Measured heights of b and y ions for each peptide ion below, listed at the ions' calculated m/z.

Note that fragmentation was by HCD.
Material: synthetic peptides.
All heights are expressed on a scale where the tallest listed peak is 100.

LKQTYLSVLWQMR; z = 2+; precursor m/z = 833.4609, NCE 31
pico 175.119 intens. 6 "y1"
pico 242.186 intens. 14 "b2"
pico 370.245 intens. 13 "b3"
pico 434.218 intens. 9 "y3"
pico 598.318 intens. 3 "y9^2"
pico 620.297 intens. 12 "y4"
pico 634.356 intens. 8 "b5"
pico 733.381 intens. 16 "y5"
pico 747.440 intens. 3 "b6"
pico 776.919 intens. 9 "y12^2"
pico 832.450 intens. 10 "y6"
pico 834.472 intens. 100 "b7"
pico 919.482 intens. 30 "y7"
pico 1032.566 intens. 26 "y8"
pico 1195.629 intens. 17 "y9"
pico 1296.677 intens. 26 "y10"
pico 1424.735 intens. 22 "y11"

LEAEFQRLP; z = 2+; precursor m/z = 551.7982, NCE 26
pico 116.071 intens. 24 "y1"
pico 243.134 intens. 65 "b2"
pico 314.171 intens. 9 "b3"
pico 385.256 intens. 9 "y3"
pico 437.725 intens. 12 "b7^2"
pico 443.214 intens. 10 "b4"
pico 494.267 intens. 9 "b8^2"
pico 495.256 intens. 7 "y8^2"
pico 513.314 intens. 15 "y4"
pico 660.383 intens. 42 "y5"
pico 789.425 intens. 30 "y6"
pico 860.462 intens. 100 "y7"
pico 874.442 intens. 10 "b7"
pico 987.526 intens. 26 "b8"
pico 989.505 intens. 9 "y8"

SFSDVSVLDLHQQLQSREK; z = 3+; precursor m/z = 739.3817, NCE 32
pico 147.113 intens. 5 "y1"
pico 235.108 intens. 53 "b2"
pico 322.140 intens. 9 "b3"
pico 432.257 intens. 3 "y3"
pico 437.167 intens. 19 "b4"
pico 508.778 intens. 2 "y8^2"
pico 519.289 intens. 11 "y4"
pico 536.235 intens. 4 "b5"
pico 577.307 intens. 20 "y9^2"
pico 633.849 intens. 37 "y10^2"
pico 647.347 intens. 18 "y5"
pico 691.363 intens. 16 "y11^2"
pico 747.905 intens. 38 "y12^2"
pico 760.431 intens. 16 "y6"
pico 797.439 intens. 23 "y13^2"
pico 840.955 intens. 100 "y14^2"
pico 888.490 intens. 24 "y7"
pico 890.489 intens. 41 "y15^2"
pico 948.003 intens. 23 "y16^2"
pico 991.519 intens. 85 "y17^2"
pico 1016.548 intens. 38 "y8"
pico 1153.607 intens. 29 "y9"
pico 1266.691 intens. 12 "y10"
pico 1381.718 intens. 15 "y11"
pico 1494.802 intens. 10 "y12"
pico 1680.903 intens. 2 "y14"

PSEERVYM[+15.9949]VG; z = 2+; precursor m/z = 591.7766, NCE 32
pico 175.108 intens. 14 "y2"
pico 185.092 intens. 19 "b2"
pico 300.143 intens. 4 "b5^2"
pico 314.135 intens. 4 "b3"
pico 322.143 intens. 7 "y3"
pico 349.677 intens. 7 "b6^2"
pico 431.209 intens. 43 "b7^2"
pico 443.177 intens. 4 "b4"
pico 485.206 intens. 2 "y4"
pico 504.726 intens. 100 "b8^2"
pico 554.261 intens. 6 "b9^2"
pico 599.278 intens. 16 "b5"
pico 698.347 intens. 18 "b6"
pico 740.376 intens. 5 "y6"
pico 861.410 intens. 38 "b7"
pico 869.419 intens. 13 "y7"
pico 998.461 intens. 28 "y8"
pico 1008.445 intens. 40 "b8"
pico 1085.493 intens. 68 "y9"

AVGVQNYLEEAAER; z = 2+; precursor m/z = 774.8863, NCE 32
pico 171.113 intens. 36 "b2"
pico 175.119 intens. 35 "y1"
pico 228.134 intens. 91 "b3"
pico 304.162 intens. 9 "y2"
pico 327.203 intens. 24 "b4"
pico 375.199 intens. 14 "y3"
pico 446.236 intens. 54 "y4"
pico 455.261 intens. 6 "b5"
pico 569.304 intens. 4 "b6"
pico 575.278 intens. 45 "y5"
pico 611.789 intens. 3 "y10^2"
pico 704.321 intens. 64 "y6"
pico 732.367 intens. 7 "b7"
pico 817.405 intens. 88 "y7"
pico 980.468 intens. 63 "y8"
pico 1094.511 intens. 100 "y9"
pico 1222.570 intens. 86 "y10"
pico 1378.660 intens. 28 "y12"

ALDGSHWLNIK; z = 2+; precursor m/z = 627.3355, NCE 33
pico 147.113 intens. 77 "y1"
pico 185.128 intens. 56 "b2"
pico 260.197 intens. 35 "y2"
pico 300.155 intens. 16 "b3"
pico 357.177 intens. 2 "b4"
pico 374.240 intens. 42 "y3"
pico 405.735 intens. 37 "y6^2"
pico 444.209 intens. 3 "b5"
pico 449.251 intens. 12 "y7^2"
pico 477.761 intens. 64 "y8^2"
pico 487.324 intens. 46 "y4"
pico 497.741 intens. 5 "b9^2"
pico 535.275 intens. 94 "y9^2"
pico 554.283 intens. 5 "b10^2"
pico 581.268 intens. 36 "b6"
pico 591.817 intens. 46 "y10^2"
pico 673.403 intens. 66 "y5"
pico 767.347 intens. 36 "b7"
pico 810.462 intens. 27 "y6"
pico 880.431 intens. 29 "b8"
pico 897.494 intens. 19 "y7"
pico 954.516 intens. 41 "y8"
pico 994.474 intens. 67 "b9"
pico 1069.542 intens. 100 "y9"
pico 1107.558 intens. 17 "b10"
pico 1182.627 intens. 2 "y10"

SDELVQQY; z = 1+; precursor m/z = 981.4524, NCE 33
pico 182.081 intens. 22 "y1"
pico 203.066 intens. 25 "b2"
pico 310.140 intens. 11 "y2"
pico 332.109 intens. 100 "b3"
pico 438.198 intens. 6 "y3"
pico 445.193 intens. 69 "b4"
pico 537.267 intens. 2 "y4"
pico 544.261 intens. 21 "b5"
pico 672.320 intens. 3 "b6"
pico 800.378 intens. 3 "b7"